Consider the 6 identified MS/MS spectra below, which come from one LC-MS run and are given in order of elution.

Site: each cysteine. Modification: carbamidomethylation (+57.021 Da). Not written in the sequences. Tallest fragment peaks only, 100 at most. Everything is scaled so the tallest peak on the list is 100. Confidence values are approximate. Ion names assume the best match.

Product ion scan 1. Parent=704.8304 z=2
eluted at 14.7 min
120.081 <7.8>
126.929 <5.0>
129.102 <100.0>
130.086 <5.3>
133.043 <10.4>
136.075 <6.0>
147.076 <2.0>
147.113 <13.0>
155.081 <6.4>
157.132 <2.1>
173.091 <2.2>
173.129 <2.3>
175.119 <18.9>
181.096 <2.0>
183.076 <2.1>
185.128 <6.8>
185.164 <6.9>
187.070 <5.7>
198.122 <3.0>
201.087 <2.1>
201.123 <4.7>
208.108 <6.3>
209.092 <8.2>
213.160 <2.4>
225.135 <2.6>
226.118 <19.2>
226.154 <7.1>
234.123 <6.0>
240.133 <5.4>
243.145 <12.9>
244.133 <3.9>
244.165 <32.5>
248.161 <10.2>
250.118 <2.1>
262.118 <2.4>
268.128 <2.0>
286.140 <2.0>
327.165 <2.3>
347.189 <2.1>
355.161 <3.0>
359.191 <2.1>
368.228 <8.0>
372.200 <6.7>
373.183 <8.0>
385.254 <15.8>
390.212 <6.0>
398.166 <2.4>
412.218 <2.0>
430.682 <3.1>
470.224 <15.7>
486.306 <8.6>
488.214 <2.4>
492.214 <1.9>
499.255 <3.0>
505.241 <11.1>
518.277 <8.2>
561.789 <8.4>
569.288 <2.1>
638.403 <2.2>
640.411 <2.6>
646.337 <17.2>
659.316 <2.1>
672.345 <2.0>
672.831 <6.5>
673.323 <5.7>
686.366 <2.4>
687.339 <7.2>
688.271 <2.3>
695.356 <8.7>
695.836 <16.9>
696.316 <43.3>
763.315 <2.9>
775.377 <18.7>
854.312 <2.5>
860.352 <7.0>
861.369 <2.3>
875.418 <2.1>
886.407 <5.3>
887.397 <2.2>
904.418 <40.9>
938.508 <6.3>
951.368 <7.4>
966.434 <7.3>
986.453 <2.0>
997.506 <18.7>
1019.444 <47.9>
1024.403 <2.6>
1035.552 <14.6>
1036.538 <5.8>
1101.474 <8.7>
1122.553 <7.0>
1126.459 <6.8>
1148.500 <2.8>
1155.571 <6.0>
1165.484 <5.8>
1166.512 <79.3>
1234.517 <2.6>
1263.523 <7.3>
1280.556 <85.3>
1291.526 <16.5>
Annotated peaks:
imm. F: 120.08
imm. C(cam): 133.04
y(1): 175.12
b(2)-H2O: 225.14
b(2)-NH3: 226.12
int. NF-CO: 234.12
b(2): 243.15
int. NF: 262.12
y(3)-NH3: 368.23
b(3)-H2O: 372.20
b(3)-NH3: 373.18
y(3): 385.25
b(3): 390.21
y(4): 486.31
b(4)-NH3: 488.21
b(4): 505.24
y(5): 646.34
parent-NH3 2+: 696.32
b(6): 763.32
y(6): 775.38
y(7)-H2O: 886.41
y(7)-NH3: 887.40
y(7): 904.42
y(8): 1019.44
b(8): 1024.40
y(9)-H2O: 1148.50
y(9): 1166.51
y(10)-NH3: 1263.52
y(10): 1280.56
Candidates, best first:
* KNFDEECTPIR (0.99)

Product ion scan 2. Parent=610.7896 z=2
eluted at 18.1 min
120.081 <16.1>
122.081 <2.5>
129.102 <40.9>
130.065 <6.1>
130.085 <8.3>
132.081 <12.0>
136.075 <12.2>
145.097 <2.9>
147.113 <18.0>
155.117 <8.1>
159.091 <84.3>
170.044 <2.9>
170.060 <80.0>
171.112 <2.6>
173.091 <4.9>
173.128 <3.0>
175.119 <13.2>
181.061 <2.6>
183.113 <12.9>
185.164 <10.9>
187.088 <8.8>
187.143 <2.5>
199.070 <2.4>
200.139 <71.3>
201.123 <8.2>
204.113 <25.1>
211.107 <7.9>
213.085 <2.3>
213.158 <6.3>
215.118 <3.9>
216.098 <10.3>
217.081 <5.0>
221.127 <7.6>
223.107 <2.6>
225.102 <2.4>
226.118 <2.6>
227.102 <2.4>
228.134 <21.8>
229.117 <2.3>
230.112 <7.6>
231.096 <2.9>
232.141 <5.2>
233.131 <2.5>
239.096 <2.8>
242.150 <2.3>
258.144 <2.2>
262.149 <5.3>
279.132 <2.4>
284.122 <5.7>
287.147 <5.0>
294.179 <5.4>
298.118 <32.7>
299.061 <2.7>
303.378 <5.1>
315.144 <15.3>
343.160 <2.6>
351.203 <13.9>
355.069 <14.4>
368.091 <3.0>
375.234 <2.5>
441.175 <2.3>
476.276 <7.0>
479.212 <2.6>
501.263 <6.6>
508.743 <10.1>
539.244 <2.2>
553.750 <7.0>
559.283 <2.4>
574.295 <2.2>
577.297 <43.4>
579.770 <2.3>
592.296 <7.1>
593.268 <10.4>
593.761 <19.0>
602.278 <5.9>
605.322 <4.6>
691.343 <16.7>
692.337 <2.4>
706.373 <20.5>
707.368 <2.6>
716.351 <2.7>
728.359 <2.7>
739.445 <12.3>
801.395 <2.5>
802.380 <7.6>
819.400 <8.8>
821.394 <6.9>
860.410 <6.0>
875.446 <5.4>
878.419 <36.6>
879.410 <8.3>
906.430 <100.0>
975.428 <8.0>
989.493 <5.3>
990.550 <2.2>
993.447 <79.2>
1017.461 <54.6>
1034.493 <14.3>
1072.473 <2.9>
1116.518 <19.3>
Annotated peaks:
imm. F: 120.08
y(1)-H2O: 129.10
y(1)-NH3: 130.09
y(1): 147.11
imm. W: 159.09
int. PEG: 284.12
a(2): 287.15
y(2): 294.18
b(2)-NH3: 298.12
b(2): 315.14
y(3): 351.20
y(9)-H2O 2+: 508.74
y(5)-H2O: 559.28
y(5): 577.30
parent-NH3 2+: 602.28
y(6): 691.34
y(7)-H2O: 801.40
y(7)-NH3: 802.38
y(7): 819.40
y(8): 906.43
y(9)-NH3: 1017.46
y(9): 1034.49
Candidates, best first:
* WQSQNPEGFK (0.99)

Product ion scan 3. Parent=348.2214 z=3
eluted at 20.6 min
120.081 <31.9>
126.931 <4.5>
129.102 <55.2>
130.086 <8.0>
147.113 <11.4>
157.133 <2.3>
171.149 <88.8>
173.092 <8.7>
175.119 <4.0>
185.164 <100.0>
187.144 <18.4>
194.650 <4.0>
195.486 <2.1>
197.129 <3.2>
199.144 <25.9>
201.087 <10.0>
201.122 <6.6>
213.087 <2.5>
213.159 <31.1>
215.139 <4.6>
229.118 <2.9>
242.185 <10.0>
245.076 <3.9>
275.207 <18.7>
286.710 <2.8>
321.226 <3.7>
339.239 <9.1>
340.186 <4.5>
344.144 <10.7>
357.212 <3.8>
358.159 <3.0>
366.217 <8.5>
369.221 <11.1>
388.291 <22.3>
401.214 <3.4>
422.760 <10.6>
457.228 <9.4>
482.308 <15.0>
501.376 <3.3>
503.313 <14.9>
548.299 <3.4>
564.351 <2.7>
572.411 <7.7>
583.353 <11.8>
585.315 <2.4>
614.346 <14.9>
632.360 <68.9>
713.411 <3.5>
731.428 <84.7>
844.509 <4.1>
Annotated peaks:
y(1)-H2O: 129.10
y(1)-NH3: 130.09
y(1): 147.11
a(2): 171.15
int. VI-CO: 185.16
y(3) 2+: 194.65
b(2): 199.14
int. VE-CO: 201.12
int. VI: 213.16
int. VE: 229.12
int. LK: 242.19
int. ED: 245.08
y(2): 275.21
int. VED: 344.14
y(6)-H2O 2+: 357.21
int. EDL: 358.16
y(6) 2+: 366.22
y(3): 388.29
y(7) 2+: 422.76
int. IVED: 457.23
y(4): 503.31
y(5)-H2O: 614.35
y(5): 632.36
y(6)-H2O: 713.41
y(6): 731.43
y(7): 844.51
Candidates, best first:
* VVIVEDLKK (0.99)

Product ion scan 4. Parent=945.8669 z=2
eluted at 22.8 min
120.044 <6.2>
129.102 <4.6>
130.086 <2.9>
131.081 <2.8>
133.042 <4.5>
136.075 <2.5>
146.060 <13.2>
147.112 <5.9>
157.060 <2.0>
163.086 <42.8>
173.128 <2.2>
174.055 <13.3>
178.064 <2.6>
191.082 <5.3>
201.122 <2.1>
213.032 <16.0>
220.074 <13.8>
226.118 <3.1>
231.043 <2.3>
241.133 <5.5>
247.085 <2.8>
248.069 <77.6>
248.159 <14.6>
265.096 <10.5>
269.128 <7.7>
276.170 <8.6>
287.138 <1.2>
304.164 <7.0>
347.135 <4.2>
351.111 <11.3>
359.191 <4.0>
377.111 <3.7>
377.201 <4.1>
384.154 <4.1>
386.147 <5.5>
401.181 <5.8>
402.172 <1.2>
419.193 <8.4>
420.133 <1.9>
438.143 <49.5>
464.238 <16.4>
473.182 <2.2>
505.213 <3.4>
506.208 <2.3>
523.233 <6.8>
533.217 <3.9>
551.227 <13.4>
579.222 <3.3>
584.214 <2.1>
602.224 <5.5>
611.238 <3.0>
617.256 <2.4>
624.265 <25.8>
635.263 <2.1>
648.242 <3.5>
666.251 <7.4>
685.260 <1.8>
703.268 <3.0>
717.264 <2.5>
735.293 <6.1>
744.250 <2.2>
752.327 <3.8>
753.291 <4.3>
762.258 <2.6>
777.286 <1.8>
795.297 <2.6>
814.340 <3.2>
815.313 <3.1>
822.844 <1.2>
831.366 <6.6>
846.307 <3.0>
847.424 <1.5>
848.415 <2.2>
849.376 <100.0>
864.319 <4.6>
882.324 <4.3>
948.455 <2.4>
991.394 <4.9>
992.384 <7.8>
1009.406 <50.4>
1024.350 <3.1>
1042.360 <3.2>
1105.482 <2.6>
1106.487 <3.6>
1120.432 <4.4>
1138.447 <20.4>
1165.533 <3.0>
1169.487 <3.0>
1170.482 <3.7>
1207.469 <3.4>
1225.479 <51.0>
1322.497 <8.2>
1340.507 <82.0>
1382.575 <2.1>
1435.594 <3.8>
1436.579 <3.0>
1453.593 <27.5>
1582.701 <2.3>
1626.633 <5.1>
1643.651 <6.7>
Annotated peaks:
y(1)-H2O: 129.10
y(1)-NH3: 130.09
imm. C(cam): 133.04
y(1): 147.11
a(2): 220.07
int. PQ: 226.12
b(2): 248.07
y(2): 248.16
int. W(+3.99)L-CO: 276.17
int. W(+3.99)L: 304.16
int. CW(+3.99): 351.11
y(3)-H2O: 359.19
int. SEC: 377.11
y(3): 377.20
int. CPQ: 386.15
int. W(+3.99)LD: 419.19
b(3)-H2O: 420.13
b(3): 438.14
y(4): 464.24
int. PQCS: 473.18
y(8) 2+: 505.21
a(4): 523.23
b(4)-H2O: 533.22
b(4): 551.23
int. CW(+3.99)LD: 579.22
int. PQCSE: 602.22
y(5): 624.27
b(5)-H2O: 648.24
b(5): 666.25
int. PQCSET: 703.27
y(6)-NH3: 735.29
y(6): 752.33
b(6): 753.29
y(7)-H2O: 831.37
y(7): 849.38
b(7)-H2O: 864.32
b(7): 882.32
y(8)-H2O: 991.39
y(8)-NH3: 992.38
y(8): 1009.41
b(8)-H2O: 1024.35
b(8): 1042.36
y(9)-H2O: 1120.43
y(9): 1138.45
y(10)-H2O: 1207.47
y(10): 1225.48
y(11)-H2O: 1322.50
y(11): 1340.51
y(12)-H2O: 1435.59
y(12)-NH3: 1436.58
y(12): 1453.59
y(13)-NH3: 1626.63
y(13): 1643.65
Candidates, best first:
* SCW(+3.99)LDSECPQCSETK (0.90)

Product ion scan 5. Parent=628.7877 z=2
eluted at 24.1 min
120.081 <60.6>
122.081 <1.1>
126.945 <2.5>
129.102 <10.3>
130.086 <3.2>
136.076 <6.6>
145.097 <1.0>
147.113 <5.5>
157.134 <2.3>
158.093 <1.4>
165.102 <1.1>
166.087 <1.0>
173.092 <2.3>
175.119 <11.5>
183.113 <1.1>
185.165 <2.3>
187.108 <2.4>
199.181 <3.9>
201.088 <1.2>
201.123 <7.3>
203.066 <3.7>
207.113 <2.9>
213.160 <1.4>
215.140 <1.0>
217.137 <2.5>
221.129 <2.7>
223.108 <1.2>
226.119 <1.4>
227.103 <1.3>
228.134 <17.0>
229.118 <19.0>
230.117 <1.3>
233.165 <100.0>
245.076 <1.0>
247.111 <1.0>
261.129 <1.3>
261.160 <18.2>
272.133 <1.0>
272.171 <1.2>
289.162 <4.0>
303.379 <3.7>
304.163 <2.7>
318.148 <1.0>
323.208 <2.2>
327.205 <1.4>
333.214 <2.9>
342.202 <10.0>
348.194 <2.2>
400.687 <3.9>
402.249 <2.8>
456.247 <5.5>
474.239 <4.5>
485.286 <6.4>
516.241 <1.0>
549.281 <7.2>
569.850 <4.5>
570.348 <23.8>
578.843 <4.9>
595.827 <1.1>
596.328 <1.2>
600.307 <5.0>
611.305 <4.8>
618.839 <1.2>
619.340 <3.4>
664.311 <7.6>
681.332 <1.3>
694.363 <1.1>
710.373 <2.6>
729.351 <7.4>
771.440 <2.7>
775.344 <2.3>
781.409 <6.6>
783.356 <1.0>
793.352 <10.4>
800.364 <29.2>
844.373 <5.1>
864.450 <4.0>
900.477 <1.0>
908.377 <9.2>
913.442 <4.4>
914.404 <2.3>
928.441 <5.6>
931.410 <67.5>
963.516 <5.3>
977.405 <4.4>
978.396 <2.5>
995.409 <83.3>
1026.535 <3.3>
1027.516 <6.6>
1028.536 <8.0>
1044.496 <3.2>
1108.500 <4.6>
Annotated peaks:
imm. F: 120.08
y(1)-NH3: 158.09
y(1): 175.12
int. IS-H2O: 183.11
int. IS: 201.12
int. SD: 203.07
int. LN: 228.13
a(2): 233.17
int. DE: 245.08
b(2): 261.16
y(2)-NH3: 272.13
y(2): 289.16
b(3): 348.19
y(3): 402.25
y(4)-CH4SO: 485.29
y(4): 549.28
y(5)-CH4SO: 600.31
y(5): 664.31
y(6)-CH4SO: 729.35
y(6)-H2O: 775.34
y(6): 793.35
y(7): 908.38
y(8)-CH4SO: 931.41
y(8)-H2O: 977.41
y(8): 995.41
y(9)-CH4SO: 1044.50
y(9): 1108.50
Candidates, best first:
* FISDEDM(+15.99)LNR as its M+1 isotope (0.99)

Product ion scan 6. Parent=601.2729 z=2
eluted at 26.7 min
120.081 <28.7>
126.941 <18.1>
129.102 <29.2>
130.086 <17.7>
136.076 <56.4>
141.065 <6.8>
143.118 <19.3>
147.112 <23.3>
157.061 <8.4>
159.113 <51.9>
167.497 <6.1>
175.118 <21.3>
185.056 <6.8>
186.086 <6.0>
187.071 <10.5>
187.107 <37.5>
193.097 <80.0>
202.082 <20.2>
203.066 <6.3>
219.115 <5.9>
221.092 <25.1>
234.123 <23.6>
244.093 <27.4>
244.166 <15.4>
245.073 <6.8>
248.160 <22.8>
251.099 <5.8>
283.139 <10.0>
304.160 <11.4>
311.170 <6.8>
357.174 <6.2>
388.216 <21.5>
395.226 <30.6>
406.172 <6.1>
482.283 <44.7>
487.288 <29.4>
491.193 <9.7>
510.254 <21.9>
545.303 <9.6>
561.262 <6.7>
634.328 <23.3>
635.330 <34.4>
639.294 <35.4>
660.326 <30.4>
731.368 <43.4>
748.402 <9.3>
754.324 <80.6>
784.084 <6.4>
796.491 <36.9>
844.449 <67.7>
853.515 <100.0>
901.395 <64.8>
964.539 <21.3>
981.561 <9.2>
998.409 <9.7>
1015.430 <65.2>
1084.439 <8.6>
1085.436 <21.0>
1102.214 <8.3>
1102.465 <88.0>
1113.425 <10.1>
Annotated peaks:
imm. F: 120.08
y(1)-H2O: 129.10
y(1)-NH3: 130.09
y(1): 147.11
a(2): 159.11
b(2): 187.11
y(2): 248.16
b(3)-H2O: 283.14
y(3): 395.23
y(4): 510.25
y(5): 639.29
y(6): 754.32
y(7): 901.40
y(8)-NH3: 998.41
y(8): 1015.43
y(9)-H2O: 1084.44
y(9)-NH3: 1085.44
y(9): 1102.47
Candidates, best first:
* VSNFDEDFTK (0.99)

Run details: Proteins were proteolysed with trypsin. Fragmentation technique: HCD.